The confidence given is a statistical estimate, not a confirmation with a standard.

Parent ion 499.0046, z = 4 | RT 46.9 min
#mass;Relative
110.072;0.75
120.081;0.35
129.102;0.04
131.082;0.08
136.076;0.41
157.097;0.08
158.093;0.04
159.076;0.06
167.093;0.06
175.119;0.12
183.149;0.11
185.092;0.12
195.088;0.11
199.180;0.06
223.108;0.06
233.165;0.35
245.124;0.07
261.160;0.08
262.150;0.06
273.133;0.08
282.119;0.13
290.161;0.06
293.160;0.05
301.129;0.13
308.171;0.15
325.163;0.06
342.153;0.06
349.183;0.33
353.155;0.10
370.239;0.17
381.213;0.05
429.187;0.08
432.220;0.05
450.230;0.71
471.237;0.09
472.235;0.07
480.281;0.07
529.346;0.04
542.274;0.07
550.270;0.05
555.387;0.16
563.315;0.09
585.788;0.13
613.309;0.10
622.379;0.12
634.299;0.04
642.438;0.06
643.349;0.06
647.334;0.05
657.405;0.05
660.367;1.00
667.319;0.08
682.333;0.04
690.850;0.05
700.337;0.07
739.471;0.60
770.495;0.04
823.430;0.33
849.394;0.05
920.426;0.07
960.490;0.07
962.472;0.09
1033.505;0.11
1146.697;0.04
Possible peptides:
* ASGHFLSYGLHYPITSSR (0.99)
Modified residues: none
Formula: C91H133N25O26
Matched intensity: 74%
Protein: A disintegrin and metalloproteinase with thrombospondin motifs 12 (ADAMTS12, P58397)
Neutral mass: 1991.989 Da
Order not shown by the fragments: A1-S2, G3-H4, F5-L6, Y8-G9
Identified fragments: 110.072 immonium H, 120.081 immonium F, 131.082 a2, 136.076 immonium Y, 158.093 y1-NH3, 159.076 b2, 167.093 internal GH-CO, 175.119 y1, 195.088 internal GH, 233.165 internal FL-CO, 245.124 y2-NH3, 261.160 internal FL, 262.150 y2, 273.133 internal HY-CO, 282.119 internal SGH, 301.129 internal HY, 308.171 internal GLH, 325.163 a4, 342.153 internal GHF, 349.183 y3, 353.155 b4, 429.187 internal SGHF, 432.220 y4-H2O, 450.230 y4, 471.237 internal YGLH, 472.235 y8-NH3++, 563.315 y5, 585.788 b11++, 613.309 b6, 647.334 y11++, 660.367 y6, 667.319 b12++, 682.333 b7-H2O, 690.850 y12++, 700.337 b7, 823.430 y7, 920.426 b9, 960.490 y8, 1033.505 b10

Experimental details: The sample was sourced from Homo sapiens. Fragmentation method: HCD.